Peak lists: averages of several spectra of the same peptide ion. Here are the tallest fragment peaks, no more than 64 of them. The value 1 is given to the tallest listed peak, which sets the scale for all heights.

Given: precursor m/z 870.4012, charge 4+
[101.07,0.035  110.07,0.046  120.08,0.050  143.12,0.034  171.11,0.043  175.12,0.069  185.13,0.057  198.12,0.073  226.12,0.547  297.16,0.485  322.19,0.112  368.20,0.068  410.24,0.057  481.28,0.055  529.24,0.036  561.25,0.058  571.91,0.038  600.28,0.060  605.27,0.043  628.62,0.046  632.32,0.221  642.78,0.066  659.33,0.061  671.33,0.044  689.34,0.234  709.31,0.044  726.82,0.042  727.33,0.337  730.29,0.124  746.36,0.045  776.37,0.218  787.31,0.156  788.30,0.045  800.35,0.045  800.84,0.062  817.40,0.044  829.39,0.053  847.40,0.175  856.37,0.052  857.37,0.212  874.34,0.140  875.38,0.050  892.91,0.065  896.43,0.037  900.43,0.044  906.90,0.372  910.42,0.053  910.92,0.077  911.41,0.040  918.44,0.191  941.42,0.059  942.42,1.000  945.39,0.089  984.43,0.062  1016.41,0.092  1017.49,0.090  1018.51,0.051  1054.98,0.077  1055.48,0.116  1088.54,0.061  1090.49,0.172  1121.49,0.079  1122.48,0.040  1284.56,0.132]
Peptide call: [iTRAQ4plex]-FC[Carbamidomethyl]QEFQHYPAM[Oxidation]GGVAPQALAVAASGPGSS[Phospho]FR (confidence 55%) / [iTRAQ4plex]-FC[Carbamidomethyl]QEFQHYPAM[Oxidation]GGVAPQALAVAASGPGS[Phospho]SFR (confidence 45%)
Positional isomers that this scan does not fully resolve.
Protein's organism: Mus musculus
Fragment annotation (first sequence):
b15++	942.42
int PQ	226.12
int APQ	297.16
b14++	906.90
y7-H3PO4+	689.34
y6-H3PO4+	632.32
y8-H3PO4+	776.37
b13++	857.37
y10-H3PO4+	918.44
y9-H3PO4+	847.40
b18++	1090.49
y7+	787.31
y8+	874.34
b8+	1284.56
y6+	730.29
b17++ M+1	1055.48
y2+	322.19
y10+	1016.41
y9+	945.39
b7+	1121.49
b17++	1054.98
int PQ-CO	198.12
y1+	175.12
int APQA	368.20
b8++	642.78
b6+	984.43
b11++ M+1	800.84
y12-H3PO4+	1088.54
b7++	561.25
int AL	185.13
int PQAL	410.24
int PQALA	481.28
b5+	856.37
imm. F	120.08
imm. H	110.07
b11++	800.35
y7+ M+1	788.30
b4+	709.31
int VA	171.11
b10++	726.82
b7+ M+1	1122.48
int PAM[Oxidation]GGV	529.24
imm. Q	101.07
int VA-CO	143.12

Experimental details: Organism(s): Mus musculus. Fragmented using HCD.